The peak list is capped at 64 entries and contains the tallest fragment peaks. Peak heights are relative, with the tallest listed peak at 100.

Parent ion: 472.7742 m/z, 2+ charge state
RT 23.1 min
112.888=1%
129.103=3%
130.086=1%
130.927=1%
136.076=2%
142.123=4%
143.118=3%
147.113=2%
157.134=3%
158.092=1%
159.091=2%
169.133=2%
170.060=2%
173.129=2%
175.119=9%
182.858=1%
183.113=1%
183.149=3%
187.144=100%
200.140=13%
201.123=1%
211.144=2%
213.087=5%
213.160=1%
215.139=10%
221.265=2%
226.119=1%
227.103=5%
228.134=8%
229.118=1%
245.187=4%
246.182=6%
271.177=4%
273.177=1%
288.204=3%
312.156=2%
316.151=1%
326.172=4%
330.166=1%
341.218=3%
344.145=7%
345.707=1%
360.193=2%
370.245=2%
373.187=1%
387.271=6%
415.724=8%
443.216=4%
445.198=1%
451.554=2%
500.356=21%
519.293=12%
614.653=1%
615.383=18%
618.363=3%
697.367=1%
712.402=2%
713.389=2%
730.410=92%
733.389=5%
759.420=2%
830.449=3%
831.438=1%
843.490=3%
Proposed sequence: TIDDIVLR
Est. probability: 99%
Mods: none
Calculated mass: 943.5338 Da
Species: Saccharomyces cerevisiae
Neutral mass: 943.534 Da
Specificity: one end was not made by the enzyme
Identified fragments: 158.092 -> y1-NH3, 175.119 -> y1, 187.144 -> a2, 201.123 -> internal-ID-CO, 213.160 -> internal-IV, 215.139 -> b2, 229.118 -> internal-ID, 271.177 -> y2-NH3, 288.204 -> y2, 312.156 -> b3-H2O, 330.166 -> b3, 344.145 -> internal-IDD, 370.245 -> y3-NH3, 387.271 -> y3, 443.216 -> internal-DDIV, 445.198 -> b4, 500.356 -> y4, 615.383 -> y5, 712.402 -> y6-H2O, 713.389 -> y6-NH3, 730.410 -> y6, 843.490 -> y7

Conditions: Sample organism: Saccharomyces cerevisiae. Sample details: material: affinity-purified protein complexes from cell lysate; medium: YPD rich medium; time: grown to OD600 1.0; extract: anti-FLAG or IgG bead affinity purification, on-bead trypsin digest. Digestion of the proteins employed trypsin. Fragmentation by HCD; spectra measured on Q Exactive HF.